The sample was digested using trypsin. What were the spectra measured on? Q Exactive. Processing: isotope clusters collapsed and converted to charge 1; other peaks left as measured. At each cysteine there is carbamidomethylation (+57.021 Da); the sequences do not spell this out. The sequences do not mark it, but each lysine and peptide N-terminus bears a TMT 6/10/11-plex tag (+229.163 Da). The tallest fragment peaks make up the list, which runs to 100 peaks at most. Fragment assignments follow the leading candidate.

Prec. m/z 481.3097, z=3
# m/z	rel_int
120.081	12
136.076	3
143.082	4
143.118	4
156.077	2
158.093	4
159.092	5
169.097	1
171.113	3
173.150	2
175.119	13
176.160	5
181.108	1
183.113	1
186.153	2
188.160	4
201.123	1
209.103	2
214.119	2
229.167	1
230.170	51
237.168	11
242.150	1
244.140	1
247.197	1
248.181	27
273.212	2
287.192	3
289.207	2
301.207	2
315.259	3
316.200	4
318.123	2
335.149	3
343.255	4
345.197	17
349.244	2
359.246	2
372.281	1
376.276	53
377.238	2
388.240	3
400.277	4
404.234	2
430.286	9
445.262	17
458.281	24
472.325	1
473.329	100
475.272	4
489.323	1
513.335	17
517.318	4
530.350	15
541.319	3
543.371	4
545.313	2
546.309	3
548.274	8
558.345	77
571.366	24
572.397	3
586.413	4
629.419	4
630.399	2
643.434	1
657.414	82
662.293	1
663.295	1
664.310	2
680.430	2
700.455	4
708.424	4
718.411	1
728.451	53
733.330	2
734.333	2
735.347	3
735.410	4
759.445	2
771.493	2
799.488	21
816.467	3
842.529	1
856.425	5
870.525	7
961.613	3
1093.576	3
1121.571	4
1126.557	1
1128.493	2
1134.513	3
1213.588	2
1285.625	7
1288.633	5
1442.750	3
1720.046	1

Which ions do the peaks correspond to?
376.276 = y1 +K, 473.329 = y2 +P, 237.168 = y2²⁺, 572.397 = y3 +V, 643.434 = y4 +A, 287.192 = b1 +G, 388.240 = b2 +T, 445.262 = b3 +G, 558.345 = b4 +I, 657.414 = b5 +V, 728.451 = b6 +A, 799.488 = b7 +A, 870.525 = b8 +A, 359.246 = y1-NH3, 530.350 = a4, 629.419 = a5, 700.455 = a6, 771.493 = a7, 842.529 = a8, 143.082 = int(AA), 143.118 = int(GI-CO), 171.113 = int(GI), 214.119 = int(AAA), 242.150 = int(VAA), 230.170 = intact tag

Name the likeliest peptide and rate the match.
GTGIVAAAVPK
Posterior probability: 99%